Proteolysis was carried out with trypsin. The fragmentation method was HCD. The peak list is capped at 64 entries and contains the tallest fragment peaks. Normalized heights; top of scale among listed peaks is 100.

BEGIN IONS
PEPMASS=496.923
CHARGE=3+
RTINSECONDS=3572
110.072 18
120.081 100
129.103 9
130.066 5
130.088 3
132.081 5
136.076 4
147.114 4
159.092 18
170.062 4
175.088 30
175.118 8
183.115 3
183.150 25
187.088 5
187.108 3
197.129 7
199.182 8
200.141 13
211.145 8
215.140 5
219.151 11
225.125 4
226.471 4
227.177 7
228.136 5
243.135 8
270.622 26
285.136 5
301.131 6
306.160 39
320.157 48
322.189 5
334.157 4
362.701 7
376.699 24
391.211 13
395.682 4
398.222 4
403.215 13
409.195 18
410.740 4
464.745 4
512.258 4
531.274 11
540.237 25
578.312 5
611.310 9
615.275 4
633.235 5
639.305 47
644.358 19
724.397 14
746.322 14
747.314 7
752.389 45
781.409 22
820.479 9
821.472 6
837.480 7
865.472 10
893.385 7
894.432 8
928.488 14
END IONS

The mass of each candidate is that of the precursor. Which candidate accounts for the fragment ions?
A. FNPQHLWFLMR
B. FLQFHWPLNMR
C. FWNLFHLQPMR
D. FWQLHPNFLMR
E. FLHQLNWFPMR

C, FWNLFHLQPMR. b and y ion matches: 5 for A, 2 for B, 11 for C, 4 for D and 4 for E.

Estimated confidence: firm, 99%
Assigned peaks:
mz,ion
120.081,immonium F
306.160,y2
781.409,y6
644.358,y5
159.092,immonium W
110.072,immonium H
928.488,y7
403.215,y3
391.211,y6 2+
531.274,y4
175.118,y1
578.312,y9 2+
464.745,y7 2+
334.157,b2
398.222,LFH internal